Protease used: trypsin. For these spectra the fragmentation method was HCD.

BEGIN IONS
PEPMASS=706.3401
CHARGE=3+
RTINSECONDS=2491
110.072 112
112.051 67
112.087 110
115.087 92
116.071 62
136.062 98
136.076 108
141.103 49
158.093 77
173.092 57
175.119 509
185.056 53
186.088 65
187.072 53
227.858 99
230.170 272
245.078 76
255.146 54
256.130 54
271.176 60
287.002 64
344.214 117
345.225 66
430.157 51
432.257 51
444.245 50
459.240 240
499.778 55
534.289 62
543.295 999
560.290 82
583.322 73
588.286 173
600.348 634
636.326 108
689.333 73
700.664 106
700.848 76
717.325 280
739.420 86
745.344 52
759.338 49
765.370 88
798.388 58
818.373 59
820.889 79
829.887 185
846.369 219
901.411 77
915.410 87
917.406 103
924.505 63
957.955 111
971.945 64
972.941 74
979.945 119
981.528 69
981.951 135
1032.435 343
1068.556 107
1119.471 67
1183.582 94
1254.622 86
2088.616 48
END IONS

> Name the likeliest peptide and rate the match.
[+229.1629]-NDEEEADSGGQRPASGIR - near certain

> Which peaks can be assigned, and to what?
543.30,y(11)^2
600.35,y(6)
175.12,y(1)
1032.44,b(7)
717.33,b(4)
230.17,intact tag
459.24,b(2)
846.37,b(5)
829.89,y(16)^2
588.29,b(3)
344.21,b(1)
112.09,immonium R-17
636.33,y(13)^2
1068.56,y(11)-17
700.66,parent-17^3
917.41,b(6)
1183.58,y(12)-17
765.37,y(15)^2
915.41,b(16)^2
739.42,y(7)-17
1254.62,y(13)-17
560.29,a(3)
820.89,y(16)-18^2
158.09,y(1)-17
245.08,internal-DE
700.85,y(14)^2
583.32,y(6)-17
689.33,a(4)
981.53,y(10)-17
1119.47,b(8)
345.23,y(3)
186.09,internal-GQ
971.95,b(17)^2
924.51,y(9)-17
534.29,y(11)-18^2
271.18,y(2)-17
818.37,a(5)
499.78,y(10)^2
256.13,internal-PAS
187.07,internal-AD
432.26,y(4)
759.34,b(12)^2

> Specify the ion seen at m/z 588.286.
The peak at m/z 588.286 is b(3): the first 3 residues (NDE), charge 1+.